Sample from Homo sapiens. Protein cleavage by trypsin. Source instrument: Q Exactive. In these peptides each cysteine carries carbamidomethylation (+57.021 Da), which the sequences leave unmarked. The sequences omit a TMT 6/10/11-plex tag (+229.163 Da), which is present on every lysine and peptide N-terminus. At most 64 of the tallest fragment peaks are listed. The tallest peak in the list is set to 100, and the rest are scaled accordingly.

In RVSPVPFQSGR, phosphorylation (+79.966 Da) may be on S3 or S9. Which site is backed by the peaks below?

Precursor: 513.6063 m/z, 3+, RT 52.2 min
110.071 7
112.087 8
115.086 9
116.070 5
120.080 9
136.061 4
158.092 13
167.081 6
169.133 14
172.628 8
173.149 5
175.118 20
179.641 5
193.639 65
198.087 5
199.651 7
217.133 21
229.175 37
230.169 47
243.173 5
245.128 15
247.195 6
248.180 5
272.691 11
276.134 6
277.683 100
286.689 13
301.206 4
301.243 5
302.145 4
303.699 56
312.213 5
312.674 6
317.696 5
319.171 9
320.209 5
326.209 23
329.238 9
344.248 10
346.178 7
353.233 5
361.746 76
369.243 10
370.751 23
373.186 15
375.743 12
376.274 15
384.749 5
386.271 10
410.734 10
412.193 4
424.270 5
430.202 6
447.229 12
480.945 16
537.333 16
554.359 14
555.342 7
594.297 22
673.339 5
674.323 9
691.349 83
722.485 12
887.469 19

S3 bears the modification, and the peptide is RVS[Phospho]PVPFQSGR. The observation of y_5 at 594.297, y_6 at 691.349 and y_8 at 887.469 is consistent with S3 and inconsistent with S9.

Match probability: 99%
Annotated peaks:
112.087  imm(R-NH3)
120.080  imm(F)
158.092  y_1-NH3
175.118  y_1
193.639  b_1++
217.133  internal PF-CO
230.169  tag ion
243.173  b_2++
245.128  internal PF
276.134  internal FQ
277.683  b_3-H3PO4++
302.145  y_3-NH3
319.171  y_3
326.209  b_4-H3PO4++
346.178  y_6++
373.186  internal PFQ
375.743  b_5-H3PO4++
386.271  b_1
424.270  b_6-H3PO4++
430.202  y_4-NH3
447.229  y_4
480.945  precursor-H3PO4+++
554.359  b_3-H3PO4
594.297  y_5
673.339  y_6-H2O
674.323  y_6-NH3
691.349  y_6
887.469  y_8